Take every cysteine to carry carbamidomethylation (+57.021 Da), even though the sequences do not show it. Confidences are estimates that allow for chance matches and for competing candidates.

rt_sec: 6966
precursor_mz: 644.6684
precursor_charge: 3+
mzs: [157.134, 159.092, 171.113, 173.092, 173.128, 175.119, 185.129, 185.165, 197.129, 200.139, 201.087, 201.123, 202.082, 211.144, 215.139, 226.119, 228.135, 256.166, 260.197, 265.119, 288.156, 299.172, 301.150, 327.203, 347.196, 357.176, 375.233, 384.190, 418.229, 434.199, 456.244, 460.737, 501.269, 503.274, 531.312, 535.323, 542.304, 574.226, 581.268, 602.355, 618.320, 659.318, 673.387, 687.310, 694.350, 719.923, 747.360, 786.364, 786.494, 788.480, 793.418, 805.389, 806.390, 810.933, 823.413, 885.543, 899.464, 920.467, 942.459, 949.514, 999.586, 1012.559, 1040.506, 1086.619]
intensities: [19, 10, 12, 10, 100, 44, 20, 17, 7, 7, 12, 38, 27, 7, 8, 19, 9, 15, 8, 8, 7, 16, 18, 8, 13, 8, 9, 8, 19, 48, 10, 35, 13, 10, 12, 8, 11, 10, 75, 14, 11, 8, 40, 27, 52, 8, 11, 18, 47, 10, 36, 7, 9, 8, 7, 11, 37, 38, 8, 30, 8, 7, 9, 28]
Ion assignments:
260.20	y2
535.32	y5
823.41	y7
920.47	y8
460.74	y8^2+
574.23	b5
687.31	b6
899.46	b8
806.39	y7-NH3
659.32	a6
First choice: DAYSHLVLLPQCAGFLK, probability 90%
Explained intensity: 15% | Order taken from the database: D1-H5, V7-L8, Q11-C12, A13-F15, L16-K17
Probable second peptide in the scan: SISNVIAAIAAEK (2+), giving b2 201.12, b3 288.16, y4 418.23, b5 501.27, y5 531.31, y6 602.36, y7 673.39, y9 885.54, y10 999.59, y11 1086.62

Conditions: Species in the dataset: Alteromonas macleodii and Ruegeria pomeroyi DSS-3. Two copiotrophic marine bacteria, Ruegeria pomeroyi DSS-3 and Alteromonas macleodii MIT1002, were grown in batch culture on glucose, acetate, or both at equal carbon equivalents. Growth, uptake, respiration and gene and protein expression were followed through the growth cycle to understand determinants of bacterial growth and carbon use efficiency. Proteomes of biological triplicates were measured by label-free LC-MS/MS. The digest was prepared with trypsin. The mass spectrometer was Orbitrap Fusion.